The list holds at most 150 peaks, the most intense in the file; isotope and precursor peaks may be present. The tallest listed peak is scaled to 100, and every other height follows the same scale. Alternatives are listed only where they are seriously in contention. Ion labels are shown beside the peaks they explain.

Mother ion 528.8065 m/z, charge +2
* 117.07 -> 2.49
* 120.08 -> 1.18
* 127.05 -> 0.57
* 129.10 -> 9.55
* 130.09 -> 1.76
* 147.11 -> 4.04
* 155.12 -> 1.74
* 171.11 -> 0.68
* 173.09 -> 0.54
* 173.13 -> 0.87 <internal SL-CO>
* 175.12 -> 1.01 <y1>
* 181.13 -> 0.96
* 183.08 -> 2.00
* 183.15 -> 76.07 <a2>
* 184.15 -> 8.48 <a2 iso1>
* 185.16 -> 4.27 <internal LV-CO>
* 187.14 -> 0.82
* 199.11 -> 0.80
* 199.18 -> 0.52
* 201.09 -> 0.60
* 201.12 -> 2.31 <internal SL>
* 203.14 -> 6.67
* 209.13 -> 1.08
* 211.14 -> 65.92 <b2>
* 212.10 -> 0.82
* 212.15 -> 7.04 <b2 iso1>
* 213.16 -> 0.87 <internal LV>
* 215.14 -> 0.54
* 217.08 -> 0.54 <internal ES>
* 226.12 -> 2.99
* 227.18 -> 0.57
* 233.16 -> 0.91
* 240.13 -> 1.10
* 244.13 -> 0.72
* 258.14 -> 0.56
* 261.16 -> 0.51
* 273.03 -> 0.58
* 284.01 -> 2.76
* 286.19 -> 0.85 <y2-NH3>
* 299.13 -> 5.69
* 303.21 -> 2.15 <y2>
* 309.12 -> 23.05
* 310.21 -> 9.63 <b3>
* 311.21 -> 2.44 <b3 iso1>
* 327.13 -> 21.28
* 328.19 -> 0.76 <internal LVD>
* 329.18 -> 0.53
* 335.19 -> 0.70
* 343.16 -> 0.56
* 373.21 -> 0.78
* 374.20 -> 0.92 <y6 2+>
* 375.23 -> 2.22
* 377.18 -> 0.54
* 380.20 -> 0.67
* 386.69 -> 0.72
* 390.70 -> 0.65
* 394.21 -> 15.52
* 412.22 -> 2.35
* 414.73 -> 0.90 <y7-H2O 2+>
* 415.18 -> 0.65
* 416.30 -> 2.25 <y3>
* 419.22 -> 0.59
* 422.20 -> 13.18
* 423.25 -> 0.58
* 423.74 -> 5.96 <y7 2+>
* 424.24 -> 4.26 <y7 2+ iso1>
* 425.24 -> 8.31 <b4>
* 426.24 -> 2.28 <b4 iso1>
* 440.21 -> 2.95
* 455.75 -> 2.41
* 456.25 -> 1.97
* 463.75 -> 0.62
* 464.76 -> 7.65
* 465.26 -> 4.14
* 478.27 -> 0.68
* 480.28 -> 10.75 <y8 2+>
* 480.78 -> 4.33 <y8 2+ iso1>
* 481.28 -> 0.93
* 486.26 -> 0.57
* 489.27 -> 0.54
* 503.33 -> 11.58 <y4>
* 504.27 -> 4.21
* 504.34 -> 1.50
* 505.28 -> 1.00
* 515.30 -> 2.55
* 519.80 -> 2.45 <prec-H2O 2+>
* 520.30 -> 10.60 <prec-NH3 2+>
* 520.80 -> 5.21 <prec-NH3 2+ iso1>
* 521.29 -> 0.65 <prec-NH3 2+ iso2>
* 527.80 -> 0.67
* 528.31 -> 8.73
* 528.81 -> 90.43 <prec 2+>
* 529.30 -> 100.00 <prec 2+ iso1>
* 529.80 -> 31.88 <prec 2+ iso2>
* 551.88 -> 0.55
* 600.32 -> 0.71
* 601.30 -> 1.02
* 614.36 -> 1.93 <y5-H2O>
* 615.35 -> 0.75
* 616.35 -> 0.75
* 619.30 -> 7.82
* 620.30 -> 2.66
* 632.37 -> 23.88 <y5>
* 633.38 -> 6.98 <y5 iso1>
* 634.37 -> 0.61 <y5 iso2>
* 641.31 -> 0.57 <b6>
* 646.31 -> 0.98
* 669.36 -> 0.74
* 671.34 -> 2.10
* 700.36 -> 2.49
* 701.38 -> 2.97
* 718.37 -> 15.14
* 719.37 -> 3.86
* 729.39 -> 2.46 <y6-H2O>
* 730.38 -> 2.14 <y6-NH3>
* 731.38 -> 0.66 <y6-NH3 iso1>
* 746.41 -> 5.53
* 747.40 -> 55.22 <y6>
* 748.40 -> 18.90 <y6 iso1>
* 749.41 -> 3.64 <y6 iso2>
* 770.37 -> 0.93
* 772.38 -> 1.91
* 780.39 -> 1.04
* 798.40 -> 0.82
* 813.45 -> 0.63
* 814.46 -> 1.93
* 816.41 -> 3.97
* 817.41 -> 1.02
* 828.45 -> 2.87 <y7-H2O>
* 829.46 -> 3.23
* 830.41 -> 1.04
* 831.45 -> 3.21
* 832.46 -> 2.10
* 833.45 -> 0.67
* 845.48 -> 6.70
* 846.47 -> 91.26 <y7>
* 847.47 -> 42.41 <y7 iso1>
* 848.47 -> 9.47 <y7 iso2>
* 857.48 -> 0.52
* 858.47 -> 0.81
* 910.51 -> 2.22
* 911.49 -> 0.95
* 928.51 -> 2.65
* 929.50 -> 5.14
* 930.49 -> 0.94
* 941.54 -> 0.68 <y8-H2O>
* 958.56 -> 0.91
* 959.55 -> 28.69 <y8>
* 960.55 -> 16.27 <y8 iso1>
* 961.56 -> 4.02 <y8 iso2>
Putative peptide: PLVDESLKR
Chance of being right: 99%
Elemental formula: C46H81N13O15 | Error: +0.9 ppm | Intensity explained: 74% | From protein: General transcription factor II-I repeat domain-containing protein 1 (GTF2IRD1, Q9UHL9) | Species: Homo sapiens | Residues the ladder does not order: none

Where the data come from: organism=Homo sapiens. The data were collected using HCD fragmentation.